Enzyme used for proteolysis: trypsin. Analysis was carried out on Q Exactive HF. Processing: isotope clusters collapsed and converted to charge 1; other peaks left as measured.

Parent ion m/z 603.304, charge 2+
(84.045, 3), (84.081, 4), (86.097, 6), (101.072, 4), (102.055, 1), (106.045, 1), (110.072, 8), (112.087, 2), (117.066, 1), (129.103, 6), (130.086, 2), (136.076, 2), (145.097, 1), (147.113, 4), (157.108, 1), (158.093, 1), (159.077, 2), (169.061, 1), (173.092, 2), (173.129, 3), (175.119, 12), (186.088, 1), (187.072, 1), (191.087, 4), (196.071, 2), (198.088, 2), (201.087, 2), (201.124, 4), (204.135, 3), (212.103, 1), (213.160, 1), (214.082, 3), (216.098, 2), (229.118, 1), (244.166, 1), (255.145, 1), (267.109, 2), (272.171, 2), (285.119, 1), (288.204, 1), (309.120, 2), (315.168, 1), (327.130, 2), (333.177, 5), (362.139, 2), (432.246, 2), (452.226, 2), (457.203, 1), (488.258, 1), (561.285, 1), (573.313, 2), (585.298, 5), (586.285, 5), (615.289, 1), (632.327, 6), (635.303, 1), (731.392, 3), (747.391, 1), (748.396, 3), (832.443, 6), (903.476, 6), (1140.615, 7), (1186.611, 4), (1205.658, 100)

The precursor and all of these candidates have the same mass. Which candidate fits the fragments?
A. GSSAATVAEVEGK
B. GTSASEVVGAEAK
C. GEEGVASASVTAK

A, sequence GSSAATVAEVEGK. The number of matched b and y ions is 9 for A, 2 for B and 2 for C.

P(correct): 0.99
Identified fragments:
m/z 84.045: Imm-E-H2O
m/z 84.081: Imm-K-NH3
m/z 102.055: Imm-E
m/z 117.066: a2
m/z 129.103: y1-H2O
m/z 130.086: y1-NH3
m/z 147.113: y1
m/z 204.135: y2
m/z 214.082: b3-H2O
m/z 285.119: b4-H2O
m/z 315.168: y3-H2O
m/z 333.177: y3
m/z 432.246: y4
m/z 457.203: b6-H2O
m/z 561.285: y5
m/z 615.289: y6-NH3
m/z 632.327: y6
m/z 731.392: y7
m/z 832.443: y8
m/z 903.476: y9